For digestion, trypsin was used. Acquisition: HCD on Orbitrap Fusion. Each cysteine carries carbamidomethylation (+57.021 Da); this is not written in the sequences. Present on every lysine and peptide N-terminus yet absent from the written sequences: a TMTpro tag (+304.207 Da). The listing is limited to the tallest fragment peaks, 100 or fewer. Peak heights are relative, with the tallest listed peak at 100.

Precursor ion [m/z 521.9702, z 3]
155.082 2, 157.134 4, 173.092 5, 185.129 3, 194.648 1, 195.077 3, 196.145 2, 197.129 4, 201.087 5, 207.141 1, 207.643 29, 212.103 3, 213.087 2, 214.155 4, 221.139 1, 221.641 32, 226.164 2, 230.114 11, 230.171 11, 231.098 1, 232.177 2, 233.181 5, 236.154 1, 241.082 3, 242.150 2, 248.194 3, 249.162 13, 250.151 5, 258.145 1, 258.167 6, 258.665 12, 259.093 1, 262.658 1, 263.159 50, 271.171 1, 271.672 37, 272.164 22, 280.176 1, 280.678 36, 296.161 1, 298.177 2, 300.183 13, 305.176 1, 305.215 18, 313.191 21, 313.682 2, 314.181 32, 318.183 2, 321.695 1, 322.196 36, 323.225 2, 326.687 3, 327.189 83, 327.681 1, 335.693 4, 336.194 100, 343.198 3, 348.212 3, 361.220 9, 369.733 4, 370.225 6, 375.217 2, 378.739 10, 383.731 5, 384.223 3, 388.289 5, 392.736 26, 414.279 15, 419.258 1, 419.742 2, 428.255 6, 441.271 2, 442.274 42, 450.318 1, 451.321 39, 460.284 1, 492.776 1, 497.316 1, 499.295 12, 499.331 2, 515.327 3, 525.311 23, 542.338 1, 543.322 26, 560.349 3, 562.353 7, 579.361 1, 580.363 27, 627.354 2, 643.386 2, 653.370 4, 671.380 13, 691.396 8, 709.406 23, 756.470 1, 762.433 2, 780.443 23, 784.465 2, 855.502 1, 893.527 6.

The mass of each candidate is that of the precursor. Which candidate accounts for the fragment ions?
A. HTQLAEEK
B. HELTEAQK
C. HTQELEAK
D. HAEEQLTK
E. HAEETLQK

Chosen: A (HTQLAEEK).

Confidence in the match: confident
Annotation: 336.194 b3 2+ | 327.189 b3-H2O 2+ | 263.159 b2-H2O 2+ | 442.274 b1 | 451.321 y1 | 221.641 b1 2+ | 580.363 y2 | 543.322 b2 | 392.736 b4 2+ | 525.311 b2-H2O | 709.406 y3 | 780.443 y4 | 272.164 b2 2+ | 305.215 cleaved tag | 414.279 a1 | 671.380 b3 | 230.114 int TQ | 691.396 y3-H2O | 562.353 y2-H2O | 428.255 b5 2+ | 893.527 y5 | 201.087 int AE | 383.731 b4-H2O 2+ | 173.092 int AE-CO | 157.134 int LA-CO | 653.370 b3-H2O | 214.155 int QL-CO | 185.129 int LA | 384.223 b4-NH3 2+ | 241.082 int EE-H2O | 515.327 a2 | 212.103 int TQ-H2O | 343.198 int TQL | 784.465 b4 | 643.386 a3 | 226.164 y1 2+ | 762.433 y4-H2O | 242.150 int QL | 419.742 b5-NH3 2+ | 855.502 b5 | 259.093 int EE | 756.470 a4 | 492.776 b6 2+ | 231.098 int EE-CO | 327.681 b3-NH3 2+